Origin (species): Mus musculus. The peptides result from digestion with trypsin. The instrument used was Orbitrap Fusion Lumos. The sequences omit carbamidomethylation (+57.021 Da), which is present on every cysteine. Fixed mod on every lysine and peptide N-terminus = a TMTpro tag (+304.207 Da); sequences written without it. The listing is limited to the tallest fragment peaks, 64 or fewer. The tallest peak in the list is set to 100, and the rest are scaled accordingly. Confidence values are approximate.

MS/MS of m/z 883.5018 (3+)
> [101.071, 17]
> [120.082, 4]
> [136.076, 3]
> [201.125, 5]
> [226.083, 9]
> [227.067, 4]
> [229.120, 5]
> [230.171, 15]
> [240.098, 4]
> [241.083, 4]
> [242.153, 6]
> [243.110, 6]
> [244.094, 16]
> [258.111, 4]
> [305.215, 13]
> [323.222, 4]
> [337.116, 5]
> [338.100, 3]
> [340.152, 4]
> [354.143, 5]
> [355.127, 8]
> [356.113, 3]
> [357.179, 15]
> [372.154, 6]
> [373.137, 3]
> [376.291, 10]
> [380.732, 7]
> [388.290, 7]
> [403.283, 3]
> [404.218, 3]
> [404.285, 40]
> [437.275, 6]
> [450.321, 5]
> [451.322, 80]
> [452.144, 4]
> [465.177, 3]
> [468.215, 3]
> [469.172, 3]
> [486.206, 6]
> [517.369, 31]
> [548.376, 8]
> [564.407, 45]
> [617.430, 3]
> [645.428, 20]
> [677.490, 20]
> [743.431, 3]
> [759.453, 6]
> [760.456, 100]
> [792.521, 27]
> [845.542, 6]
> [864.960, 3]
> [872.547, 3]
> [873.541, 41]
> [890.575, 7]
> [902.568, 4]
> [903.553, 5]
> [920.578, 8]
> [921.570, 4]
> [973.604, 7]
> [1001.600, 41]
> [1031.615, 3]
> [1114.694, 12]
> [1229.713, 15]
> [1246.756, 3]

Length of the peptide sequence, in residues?
The peptide has 17 residues.

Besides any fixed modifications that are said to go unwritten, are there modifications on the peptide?
The answer is no.

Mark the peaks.
* 101.071 = Q immonium
* 201.125 = int. DL-CO
* 229.120 = int. DL
* 240.098 = int. QE-H2O
* 242.153 = int. LQ
* 243.110 = int. NQ
* 244.094 = int. QD
* 258.111 = int. QE
* 305.215 = intact tag
* 354.143 = int. QEN-H2O
* 355.127 = int. DQE-H2O
* 357.179 = int. LQD
* 372.154 = int. QEN
* 373.137 = int. DQE
* 376.291 = a1
* 404.285 = b1
* 451.322 = y1
* 517.369 = b2
* 564.407 = y2
* 617.430 = a3
* 645.428 = b3
* 677.490 = y3
* 743.431 = b4-NH3
* 760.456 = b4
* 792.521 = y4
* 845.542 = a5
* 873.541 = b5
* 902.568 = y5-H2O
* 903.553 = y5-NH3
* 920.578 = y5
* 973.604 = a6
* 1001.600 = b6
* 1031.615 = y6-NH3
* 1114.694 = b7
* 1229.713 = b8

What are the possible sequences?
1. VLQDLQLDQENQQDLLK	firm, 99%

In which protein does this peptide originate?
Leucine zipper transcription factor-like protein 1 (Lztfl1, Q9JHQ5), residues 188 to 204.

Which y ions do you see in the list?
y1, y2, y3, y4 and y5.